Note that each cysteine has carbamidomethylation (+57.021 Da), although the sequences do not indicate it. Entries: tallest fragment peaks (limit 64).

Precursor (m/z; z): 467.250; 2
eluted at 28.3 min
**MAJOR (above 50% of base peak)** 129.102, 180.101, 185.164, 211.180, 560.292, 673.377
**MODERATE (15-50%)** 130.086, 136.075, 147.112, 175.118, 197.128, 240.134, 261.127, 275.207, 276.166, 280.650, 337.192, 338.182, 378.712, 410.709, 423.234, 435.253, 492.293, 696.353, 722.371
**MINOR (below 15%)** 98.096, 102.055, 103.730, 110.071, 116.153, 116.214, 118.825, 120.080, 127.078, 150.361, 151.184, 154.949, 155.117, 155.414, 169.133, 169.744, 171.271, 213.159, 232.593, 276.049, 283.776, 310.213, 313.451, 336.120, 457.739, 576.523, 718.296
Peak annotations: y1 +R = 175.118 | y2 +T = 276.166 | y3 +F = 423.234 | y4 +H = 560.292 | y4 2+ = 280.650 | y5 +L = 673.377 | y5 2+ = 337.192 | y6 2+ +M[Oxidation] = 410.709 | b2 +LM[Oxidation] = 261.127 | y6-CH4SO 2+ = 378.712 | b2-CH4SO = 197.128 | b3-CH4SO = 310.213 | p-CH4SO 2+ = 435.253 | imm H = 110.071 | imm F = 120.080
Possible sequences:
1. LM[Oxidation]LHFTR (99%)
Mods: oxidation on M2
Matched intensity: 42%
Cleavages seen: 6 of 6
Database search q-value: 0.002
From protein: PhoH-like protein (Fjoh_2725, A5FGB6)
Location: 62-68
Residues the ladder does not order: none

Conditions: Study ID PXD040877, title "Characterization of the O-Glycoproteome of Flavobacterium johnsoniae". The analysed material came from Flavobacterium johnsoniae UW101. Recorded for this sample: strain: UW101; extract: SDS-PAGE gel bands, trypsin digest. The digestion used trypsin. The peptides were measured on Orbitrap Fusion Lumos.